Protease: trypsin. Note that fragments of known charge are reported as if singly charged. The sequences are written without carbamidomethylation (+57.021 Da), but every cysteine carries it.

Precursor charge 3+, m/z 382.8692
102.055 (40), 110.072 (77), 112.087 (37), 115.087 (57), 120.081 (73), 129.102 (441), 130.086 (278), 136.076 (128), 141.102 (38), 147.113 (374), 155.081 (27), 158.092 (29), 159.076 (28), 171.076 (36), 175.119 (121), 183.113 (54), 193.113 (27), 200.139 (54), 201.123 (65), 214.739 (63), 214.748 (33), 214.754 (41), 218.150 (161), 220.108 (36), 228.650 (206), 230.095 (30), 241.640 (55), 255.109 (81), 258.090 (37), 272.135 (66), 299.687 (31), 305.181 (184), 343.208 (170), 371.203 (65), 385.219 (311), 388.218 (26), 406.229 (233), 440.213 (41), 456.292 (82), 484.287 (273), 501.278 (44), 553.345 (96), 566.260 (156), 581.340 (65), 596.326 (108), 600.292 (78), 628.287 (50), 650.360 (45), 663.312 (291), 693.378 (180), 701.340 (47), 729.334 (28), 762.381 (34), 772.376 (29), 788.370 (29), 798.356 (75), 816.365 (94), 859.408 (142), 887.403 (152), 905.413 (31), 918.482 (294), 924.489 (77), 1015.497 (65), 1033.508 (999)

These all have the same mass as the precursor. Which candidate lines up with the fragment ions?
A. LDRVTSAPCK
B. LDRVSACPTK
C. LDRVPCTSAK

Answer: C

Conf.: high
Peak labels:
| m/z | ion |
|---|---|
| 112.09 | imm R-NH3 |
| 129.10 | y1-H2O |
| 130.09 | y1-NH3 |
| 147.11 | y1 |
| 159.08 | int(SA) |
| 193.11 | b3(2+) |
| 200.14 | y2-H2O |
| 201.12 | a2 |
| 218.15 | y2 |
| 230.10 | int(PC-CO) |
| 258.09 | int(PC) |
| 272.14 | int(DR) |
| 305.18 | y3 |
| 371.20 | int(DRV) |
| 385.22 | b3 |
| 388.22 | y4-H2O |
| 406.23 | y4 |
| 456.29 | a4 |
| 484.29 | b4 |
| 553.35 | a5 |
| 566.26 | y5 |
| 581.34 | b5 |
| 663.31 | y6 |
| 762.38 | y7 |
| 918.48 | y8 |
| 1015.50 | y9-H2O |
| 1033.51 | y9 |